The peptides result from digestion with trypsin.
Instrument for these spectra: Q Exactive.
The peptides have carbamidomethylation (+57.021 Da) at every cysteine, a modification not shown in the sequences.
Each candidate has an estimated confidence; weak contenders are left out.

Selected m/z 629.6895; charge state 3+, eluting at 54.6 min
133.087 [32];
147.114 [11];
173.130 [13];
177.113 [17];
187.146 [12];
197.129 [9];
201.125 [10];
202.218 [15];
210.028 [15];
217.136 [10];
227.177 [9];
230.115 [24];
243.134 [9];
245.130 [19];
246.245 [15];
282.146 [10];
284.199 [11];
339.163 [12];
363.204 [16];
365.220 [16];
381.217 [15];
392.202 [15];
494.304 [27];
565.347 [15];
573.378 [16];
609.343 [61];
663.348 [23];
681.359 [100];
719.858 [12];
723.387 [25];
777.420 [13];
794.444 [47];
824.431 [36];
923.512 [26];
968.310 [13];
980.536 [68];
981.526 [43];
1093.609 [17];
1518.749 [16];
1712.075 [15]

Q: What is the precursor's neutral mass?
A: In daltons, 1886.047, from (m/z − 1.00728) × 3.

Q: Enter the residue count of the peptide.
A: Length: 18 residues.

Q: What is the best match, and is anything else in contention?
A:
1. TQAPPSVILGVTNPFFAK - near certain, 99%

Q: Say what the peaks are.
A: 681.36 b7 | 609.34 y5 | 794.44 b8 | 824.43 y7 | 494.30 internal PPSVI | 923.51 y8 | 723.39 y6 | 230.12 b2 | 663.35 b7-H2O | 245.13 internal PF | 1093.61 y10 | 365.22 y3 | 381.22 internal PPSV | 392.20 internal PFF | 777.42 b8-NH3 | 147.11 y1 | 284.20 internal ILG | 217.14 internal PF-CO | 201.13 y2-NH3 | 282.15 internal PPS | 227.18 internal IL

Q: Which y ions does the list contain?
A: y1, y3, y5, y6, y7, y8 and y10.

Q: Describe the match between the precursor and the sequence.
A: By calculation the m/z is 629.6840, which means an error of +8.7 ppm.